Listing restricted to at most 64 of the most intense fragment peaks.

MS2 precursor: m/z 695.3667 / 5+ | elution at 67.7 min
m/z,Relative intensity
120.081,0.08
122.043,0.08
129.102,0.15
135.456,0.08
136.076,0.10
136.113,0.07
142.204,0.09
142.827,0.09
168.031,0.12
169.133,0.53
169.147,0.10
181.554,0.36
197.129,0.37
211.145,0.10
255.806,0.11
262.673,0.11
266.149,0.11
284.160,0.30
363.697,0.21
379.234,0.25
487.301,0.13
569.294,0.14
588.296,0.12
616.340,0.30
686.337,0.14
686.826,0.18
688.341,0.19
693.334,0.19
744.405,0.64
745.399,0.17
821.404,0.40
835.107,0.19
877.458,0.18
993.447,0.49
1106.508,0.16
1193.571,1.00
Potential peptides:
  RAIESMEQQLSELKKTLSSVQNEVQEALQR | uncertain, 60%
  something unlisted | uncertain, 40%
Annotated peaks: y6-H2O++ 363.697; y4 487.301; y5 616.340; b6 688.341; y6 744.405; b23+++ 877.458

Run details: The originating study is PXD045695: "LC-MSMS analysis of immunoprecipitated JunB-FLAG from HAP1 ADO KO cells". The sample analysed here came from Homo sapiens. Sample details: strain: HAP1; material: cells; genotype: ADO knockout, transfected with JUNB-FLAG plasmid; health: chronic myelogenous leukemia derived cell line; treatment: non-targeting control siRNA; dose: 25 nM siRNA; medium: IMDM; extract: JUNB-FLAG immunoprecipitation (Flag-Trap), Arg-C digest. Mass spectrometer: Orbitrap Eclipse. Fragmentation method: HCD.